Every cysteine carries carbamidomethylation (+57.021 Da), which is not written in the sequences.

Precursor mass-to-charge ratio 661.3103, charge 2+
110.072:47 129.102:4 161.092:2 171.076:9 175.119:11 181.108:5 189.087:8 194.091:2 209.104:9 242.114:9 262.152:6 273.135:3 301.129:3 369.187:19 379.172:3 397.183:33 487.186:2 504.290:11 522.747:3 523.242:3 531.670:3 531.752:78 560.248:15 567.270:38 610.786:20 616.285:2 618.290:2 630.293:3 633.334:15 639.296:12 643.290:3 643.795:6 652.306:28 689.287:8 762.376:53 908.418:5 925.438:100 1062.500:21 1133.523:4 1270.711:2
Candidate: TSAHYEENKSR
ID confidence: firm
Also possible: none
Modifications: none
Elemental formula: C54H84N18O21
Precursor error: +0.2 ppm
Intensity explained: 93%
Measured neutral mass: 1320.606 Da
Peak annotations: [(110.072, "imm H"), (161.092, "a2"), (171.076, "b2-H2O"), (175.119, "y1"), (181.108, "int AH-CO"), (189.087, "b2"), (209.104, "int AH"), (242.114, "b3-H2O"), (262.152, "y2"), (273.135, "int HY-CO"), (301.129, "int HY"), (369.187, "a4"), (379.172, "b4-H2O"), (397.183, "b4"), (504.290, "y4"), (522.747, "y8-H2O++"), (523.242, "y8-NH3++"), (531.752, "y8++"), (560.248, "b5"), (567.270, "y9++"), (610.786, "y10++"), (633.334, "y5"), (652.306, "parent-H2O++"), (689.287, "b6"), (762.376, "y6"), (908.418, "y7-NH3"), (925.438, "y7"), (1062.500, "y8"), (1133.523, "y9")]

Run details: The sample analysed here came from Homo sapiens. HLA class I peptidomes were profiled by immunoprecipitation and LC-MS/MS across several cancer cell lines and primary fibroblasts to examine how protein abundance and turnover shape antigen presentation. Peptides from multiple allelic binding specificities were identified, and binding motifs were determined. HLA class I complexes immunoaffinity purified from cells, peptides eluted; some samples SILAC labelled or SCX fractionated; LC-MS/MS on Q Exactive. Recorded for this sample: strain: HCC1143; material: cells; extract: HLA class I bound peptides (immunoprecipitation); method: Q Exactive. MS2 fragmentation method: HCD.